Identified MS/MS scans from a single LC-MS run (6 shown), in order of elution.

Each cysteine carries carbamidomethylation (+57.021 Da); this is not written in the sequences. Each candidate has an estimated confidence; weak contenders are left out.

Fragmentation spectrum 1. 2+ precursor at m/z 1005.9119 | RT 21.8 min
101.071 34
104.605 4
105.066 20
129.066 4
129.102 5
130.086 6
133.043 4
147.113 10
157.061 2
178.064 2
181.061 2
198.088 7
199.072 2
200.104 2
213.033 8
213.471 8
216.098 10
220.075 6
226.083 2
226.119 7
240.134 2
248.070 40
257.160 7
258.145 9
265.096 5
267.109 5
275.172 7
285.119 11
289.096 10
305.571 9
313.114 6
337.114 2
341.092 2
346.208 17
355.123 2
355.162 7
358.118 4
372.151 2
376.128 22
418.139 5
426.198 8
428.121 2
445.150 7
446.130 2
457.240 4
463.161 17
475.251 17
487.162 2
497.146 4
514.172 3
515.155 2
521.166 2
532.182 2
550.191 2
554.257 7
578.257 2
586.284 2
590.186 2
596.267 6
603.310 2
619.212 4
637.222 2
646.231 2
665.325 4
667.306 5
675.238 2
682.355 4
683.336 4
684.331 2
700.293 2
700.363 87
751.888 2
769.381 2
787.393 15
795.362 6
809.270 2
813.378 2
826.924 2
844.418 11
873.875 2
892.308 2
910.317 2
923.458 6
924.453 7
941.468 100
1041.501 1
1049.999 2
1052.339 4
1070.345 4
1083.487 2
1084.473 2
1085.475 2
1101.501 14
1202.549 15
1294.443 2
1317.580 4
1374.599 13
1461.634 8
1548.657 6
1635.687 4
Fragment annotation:
m/z 147.113: y1 +K
m/z 275.172: y2 +Q
m/z 346.208: y3 +A
m/z 475.251: y4 +E
m/z 603.310: y5 +Q
m/z 700.363: y6 +P
m/z 787.393: y7 +S
m/z 844.418: y8 +G
m/z 941.468: y9 +P
m/z 1101.501: y10 +C
m/z 1202.549: y11 +T
m/z 1317.580: y12 +D
m/z 1374.599: y13 +G
m/z 1461.634: y14 +S
m/z 1548.657: y15 +S
m/z 1635.687: y16 +S
m/z 248.070: b2 +SC
m/z 376.128: b3 +Q
m/z 463.161: b4 +S
m/z 550.191: b5 +S
m/z 637.222: b6 +S
m/z 809.270: b8 +GD
m/z 910.317: b9 +T
m/z 1070.345: b10 +C
m/z 129.102: y1-18
m/z 130.086: y1-17
m/z 257.160: y2-18
m/z 258.145: y2-17
m/z 457.240: y4-18
m/z 586.284: y5-17
m/z 682.355: y6-18
m/z 683.336: y6-17
m/z 769.381: y7-18
m/z 923.458: y9-18
m/z 1083.487: y10-18
m/z 1084.473: y10-17
m/z 358.118: b3-18
m/z 445.150: b4-18
m/z 446.130: b4-17
m/z 532.182: b5-18
m/z 619.212: b6-18
m/z 892.308: b9-18
m/z 1052.339: b10-18
m/z 1294.443: b13-17
m/z 220.075: a2
m/z 198.088: internal QS-18
m/z 200.104: internal AQ
m/z 216.098: internal QS
m/z 226.119: internal PQ
m/z 289.096: internal CQ
m/z 355.162: internal PQE
m/z 426.198: internal PQEA
m/z 554.257: internal PQEAQ
m/z 596.267: internal PGSPQE
m/z 101.071: imm Q
m/z 133.043: imm C(cam)
m/z 684.331: y6-17 iso1
m/z 924.453: y9-18 iso1
m/z 1085.475: y10-17 iso1
Rank 1: SCQSSSGDTCPGSPQEAQK
P(correct): 0.99
Lower-ranked matches: nothing close
Elemental formula: C76H123N25O35S2; Theoretical neutral mass: 2009.8055 Da; Explained intensity: 80%; From protein: Cartilage intermediate layer protein 2 (Cilp2, D3Z7H8); Location: 172-190

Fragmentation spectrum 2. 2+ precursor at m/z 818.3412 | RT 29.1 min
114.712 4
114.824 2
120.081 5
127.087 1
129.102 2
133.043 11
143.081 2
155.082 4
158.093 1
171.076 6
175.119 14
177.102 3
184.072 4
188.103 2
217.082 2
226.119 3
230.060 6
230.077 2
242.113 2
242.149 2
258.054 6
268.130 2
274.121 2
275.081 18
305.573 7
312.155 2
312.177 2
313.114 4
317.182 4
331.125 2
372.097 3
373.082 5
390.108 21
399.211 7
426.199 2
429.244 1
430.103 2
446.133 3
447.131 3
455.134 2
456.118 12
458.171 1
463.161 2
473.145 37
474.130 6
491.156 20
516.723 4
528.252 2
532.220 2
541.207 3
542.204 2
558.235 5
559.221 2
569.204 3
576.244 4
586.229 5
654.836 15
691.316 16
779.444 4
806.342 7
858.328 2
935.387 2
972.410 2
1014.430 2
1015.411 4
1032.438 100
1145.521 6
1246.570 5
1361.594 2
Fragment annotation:
m/z 175.119: y1 +R
m/z 312.177: y2 +H
m/z 399.211: y3 +S
m/z 528.252: y4 +E
m/z 691.316: y5 +Y
m/z 806.342: y6 +D
m/z 935.387: y7 +E
m/z 1032.438: y8 +P
m/z 516.723: y8^2+
m/z 1145.521: y9 +I
m/z 1246.570: y10 +T
m/z 1361.594: y11 +D
m/z 275.081: b2 +CN
m/z 390.108: b3 +D
m/z 491.156: b4 +T
m/z 158.093: y1-17
m/z 1014.430: y8-18
m/z 1015.411: y8-17
m/z 258.054: b2-17
m/z 372.097: b3-18
m/z 373.082: b3-17
m/z 473.145: b4-18
m/z 474.130: b4-17
m/z 586.229: b5-18
m/z 133.043: a1
m/z 463.161: a4
m/z 217.082: internal DT
m/z 230.077: internal ND
m/z 313.114: internal NDT-18
m/z 331.125: internal NDT
Rank 1: CNDTIPEDYESHR
P(correct): 0.99
Lower-ranked matches: nothing close
Elemental formula: C66H98N20O27S; Theoretical neutral mass: 1634.6631 Da; Explained intensity: 70%

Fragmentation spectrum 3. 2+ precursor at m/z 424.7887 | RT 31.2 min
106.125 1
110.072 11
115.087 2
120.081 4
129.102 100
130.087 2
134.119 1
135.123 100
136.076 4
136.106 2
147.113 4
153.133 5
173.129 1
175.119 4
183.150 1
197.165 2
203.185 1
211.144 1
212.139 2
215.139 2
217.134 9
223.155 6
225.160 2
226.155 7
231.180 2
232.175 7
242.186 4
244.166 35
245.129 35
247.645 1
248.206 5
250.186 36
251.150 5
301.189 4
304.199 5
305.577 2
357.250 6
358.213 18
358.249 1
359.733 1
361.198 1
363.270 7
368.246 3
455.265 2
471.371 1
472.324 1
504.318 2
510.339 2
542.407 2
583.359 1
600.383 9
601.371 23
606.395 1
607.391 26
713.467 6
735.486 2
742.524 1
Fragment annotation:
m/z 147.113: y1 +K
m/z 510.339: y4 +LLH
m/z 607.391: y5 +P
m/z 304.199: y5^2+
m/z 242.186: b2 +KL
m/z 129.102: y1-18
m/z 130.087: y1-17
m/z 225.160: b2-17
m/z 110.072: imm H
Rank 1: KLPLLHK
P(correct): 0.85
Lower-ranked matches: LKPLLHK, 0.05
Two adjacent residues could be the other way round.
Elemental formula: C41H73N11O8; Theoretical neutral mass: 847.5644 Da; Explained intensity: 29%; From protein: Disintegrin and metalloproteinase domain-containing protein 7 (Adam7, O35227); Location: 34-40

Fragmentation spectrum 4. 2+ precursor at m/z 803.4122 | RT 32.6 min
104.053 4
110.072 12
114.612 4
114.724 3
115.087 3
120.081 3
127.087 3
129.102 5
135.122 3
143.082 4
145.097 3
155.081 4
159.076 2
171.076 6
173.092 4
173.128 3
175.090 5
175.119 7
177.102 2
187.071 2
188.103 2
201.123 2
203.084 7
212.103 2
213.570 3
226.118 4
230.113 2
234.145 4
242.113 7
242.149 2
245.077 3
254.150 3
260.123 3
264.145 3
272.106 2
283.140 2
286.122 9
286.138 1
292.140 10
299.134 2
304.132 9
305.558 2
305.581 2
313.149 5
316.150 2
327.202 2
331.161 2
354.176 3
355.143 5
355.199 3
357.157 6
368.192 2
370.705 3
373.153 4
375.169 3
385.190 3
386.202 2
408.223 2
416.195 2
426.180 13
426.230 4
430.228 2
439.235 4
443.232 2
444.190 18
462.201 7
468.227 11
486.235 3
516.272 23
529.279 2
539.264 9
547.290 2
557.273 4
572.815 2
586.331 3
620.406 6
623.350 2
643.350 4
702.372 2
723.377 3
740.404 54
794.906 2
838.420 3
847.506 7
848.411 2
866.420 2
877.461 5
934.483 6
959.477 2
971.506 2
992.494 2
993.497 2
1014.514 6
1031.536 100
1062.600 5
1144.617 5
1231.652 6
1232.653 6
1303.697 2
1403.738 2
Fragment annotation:
m/z 175.119: y1 +R
m/z 586.331: y5
m/z 643.350: y6 +G
m/z 740.404: y7 +P
m/z 877.461: y8 +H
m/z 439.235: y8^2+
m/z 934.483: y9 +G
m/z 1031.536: y10 +P
m/z 516.272: y10^2+
m/z 1144.617: y11 +I
m/z 572.815: y11^2+
m/z 1231.652: y12 +S
m/z 1403.738: y14 +TA
m/z 702.372: y14^2+
m/z 203.084: b2 +MA
m/z 304.132: b3 +T
m/z 375.169: b4 +A
m/z 462.201: b5 +S
m/z 866.420: b9
m/z 723.377: y7-17
m/z 430.228: y8-18^2+
m/z 1014.514: y10-17
m/z 286.122: b3-18
m/z 357.157: b4-18
m/z 444.190: b5-18
m/z 557.273: b6-18
m/z 848.411: b9-18
m/z 175.090: a2
m/z 838.420: a9
m/z 127.087: internal PG-28
m/z 145.097: internal AT-28
m/z 155.081: internal PG
m/z 159.076: internal AS
m/z 173.092: internal AT
m/z 173.128: internal SI-28
m/z 201.123: internal SI
m/z 212.103: internal PN
m/z 242.113: internal TAS-18
m/z 260.123: internal TAS
m/z 292.140: internal PGH
m/z 299.134: internal PNS
m/z 331.161: internal ATAS
m/z 355.199: internal SIPG
m/z 104.053: imm M
m/z 110.072: imm H
m/z 1232.653: y12 iso1
Rank 1: MATASIPGHPGPNSLR
P(correct): 0.99
Lower-ranked matches: nothing close
Elemental formula: C68H112N22O21S; Theoretical neutral mass: 1604.8093 Da; Explained intensity: 68%; From protein: Fibulin-7 (Fbln7, Q501P1); Location: 358-373

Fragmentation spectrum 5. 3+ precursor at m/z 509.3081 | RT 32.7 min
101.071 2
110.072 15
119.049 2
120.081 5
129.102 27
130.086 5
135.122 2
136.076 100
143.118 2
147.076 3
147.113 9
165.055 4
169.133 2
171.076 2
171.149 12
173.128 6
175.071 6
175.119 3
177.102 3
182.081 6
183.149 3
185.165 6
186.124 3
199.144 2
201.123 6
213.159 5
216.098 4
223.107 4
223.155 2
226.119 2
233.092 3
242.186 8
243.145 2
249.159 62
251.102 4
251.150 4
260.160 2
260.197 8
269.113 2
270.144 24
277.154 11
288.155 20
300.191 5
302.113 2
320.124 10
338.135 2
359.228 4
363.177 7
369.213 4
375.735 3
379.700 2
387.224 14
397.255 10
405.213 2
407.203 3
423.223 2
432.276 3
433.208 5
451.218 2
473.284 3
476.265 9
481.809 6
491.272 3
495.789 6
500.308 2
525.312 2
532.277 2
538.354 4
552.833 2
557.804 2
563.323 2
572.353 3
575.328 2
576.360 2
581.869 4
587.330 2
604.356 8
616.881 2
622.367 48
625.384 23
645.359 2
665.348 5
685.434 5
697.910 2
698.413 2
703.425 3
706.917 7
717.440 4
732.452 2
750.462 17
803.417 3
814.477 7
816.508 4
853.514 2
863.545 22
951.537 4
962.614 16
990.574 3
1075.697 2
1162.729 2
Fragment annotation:
m/z 147.113: y1 +K
m/z 260.197: y2 +I
m/z 397.255: y3 +H
m/z 525.312: y4 +Q
m/z 622.367: y5 +P
m/z 750.462: y6 +K
m/z 375.735: y6^2+
m/z 863.545: y7 +L
m/z 432.276: y7^2+
m/z 962.614: y8 +V
m/z 481.809: y8^2+
m/z 1075.697: y9 +I
m/z 538.354: y9^2+
m/z 1162.729: y10 +S
m/z 581.869: y10^2+
m/z 625.384: y11^2+ +S
m/z 706.917: y12^2+ +Y
m/z 277.154: b2 +LY
m/z 451.218: b4 +SS
m/z 129.102: y1-18
m/z 130.086: y1-17
m/z 242.186: y2-18
m/z 697.910: y12-18^2+
m/z 433.208: b4-18
m/z 645.359: b6-18
m/z 249.159: a2
m/z 423.223: a4
m/z 147.076: internal SS-28
m/z 173.128: internal SI-28
m/z 175.071: internal SS
m/z 185.165: internal IV-28
m/z 201.123: internal SI
m/z 213.159: internal IV
m/z 223.107: internal YS-28
m/z 223.155: internal HI-28
m/z 226.119: internal PQ
m/z 233.092: internal YS-18
m/z 251.102: internal YS
m/z 251.150: internal HI
m/z 270.144: internal SSI-18
m/z 288.155: internal SSI
m/z 300.191: internal SIV
m/z 320.124: internal YSS-18
m/z 338.135: internal YSS
m/z 363.177: internal PQH
m/z 387.224: internal SSIV
m/z 476.265: internal PQHI
m/z 491.272: internal KPQH
m/z 101.071: imm Q
m/z 110.072: imm H
m/z 136.076: imm Y
m/z 698.413: y12-18^2+ iso1
Rank 1: LYSSIVLKPQHIK
P(correct): 0.99
Lower-ranked matches: nothing close
Elemental formula: C72H120N18O18; Theoretical neutral mass: 1524.9028 Da; Explained intensity: 79%; From protein: Extracellular matrix protein 2 (Ecm2, Q5FW85); Location: 658-670

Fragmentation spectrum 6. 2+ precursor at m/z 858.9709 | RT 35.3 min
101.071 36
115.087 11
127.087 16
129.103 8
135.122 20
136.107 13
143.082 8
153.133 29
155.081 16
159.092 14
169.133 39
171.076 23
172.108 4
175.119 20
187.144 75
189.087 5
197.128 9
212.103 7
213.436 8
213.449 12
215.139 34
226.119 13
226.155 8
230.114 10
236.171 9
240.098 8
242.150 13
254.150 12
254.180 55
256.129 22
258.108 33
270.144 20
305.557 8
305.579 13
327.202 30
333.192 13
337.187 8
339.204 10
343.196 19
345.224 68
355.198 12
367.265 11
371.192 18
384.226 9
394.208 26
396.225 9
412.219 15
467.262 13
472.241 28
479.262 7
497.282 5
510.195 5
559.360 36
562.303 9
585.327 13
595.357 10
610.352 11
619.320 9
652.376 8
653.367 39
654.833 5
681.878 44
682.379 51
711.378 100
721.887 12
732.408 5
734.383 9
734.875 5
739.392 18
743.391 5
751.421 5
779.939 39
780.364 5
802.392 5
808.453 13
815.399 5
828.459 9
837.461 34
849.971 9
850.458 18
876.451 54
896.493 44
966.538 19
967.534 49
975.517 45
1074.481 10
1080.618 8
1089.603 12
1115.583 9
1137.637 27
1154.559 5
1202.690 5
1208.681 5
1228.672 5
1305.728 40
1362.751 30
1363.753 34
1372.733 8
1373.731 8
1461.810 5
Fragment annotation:
m/z 175.119: y1 +R
m/z 345.224: y3 +GL
m/z 711.378: y7
m/z 896.493: y9 +GK
m/z 967.534: y10 +A
m/z 1080.618: y11 +L
m/z 1137.637: y12 +G
m/z 1208.681: y13 +A
m/z 1305.728: y14 +P
m/z 653.367: y14^2+
m/z 1362.751: y15 +G
m/z 681.878: y15^2+
m/z 1461.810: y16 +V
m/z 779.939: y17^2+ +P
m/z 808.453: y18^2+ +G
m/z 256.129: b3 +TGP
m/z 355.198: b4 +V
m/z 412.219: b5 +G
m/z 1372.733: b16
m/z 337.187: b4-18
m/z 394.208: b5-18
m/z 562.303: b7-18
m/z 619.320: b8-18
m/z 732.408: b9-18
m/z 327.202: a4
m/z 384.226: a5
m/z 849.971: prec-18^2+
m/z 850.458: prec-17^2+
m/z 226.119: internal GPA
m/z 242.150: internal AGL
m/z 254.150: internal GPV
m/z 339.204: internal PAGL
m/z 467.262: internal PAGLAG
m/z 479.262: internal PVGPAG
m/z 682.379: y15^2+ iso1
m/z 1363.753: y15 iso1
m/z 1373.731: b16 iso1
Rank 1: TGPVGPAGLAGKPGPDGLR
P(correct): 0.99
Lower-ranked matches: nothing close
Elemental formula: C75H125N23O23; Theoretical neutral mass: 1715.9319 Da; Explained intensity: 46%; From protein: Collagen alpha-2(XI) chain (Col11a2, Q64739); Location: 1350-1368

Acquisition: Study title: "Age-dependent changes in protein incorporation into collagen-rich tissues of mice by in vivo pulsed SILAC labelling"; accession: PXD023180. The origin of the sample is Mus musculus. Sample details: treatment: pulsed SILAC heavy lysine diet. For digestion, trypsin was used. Note that fragmentation was by HCD.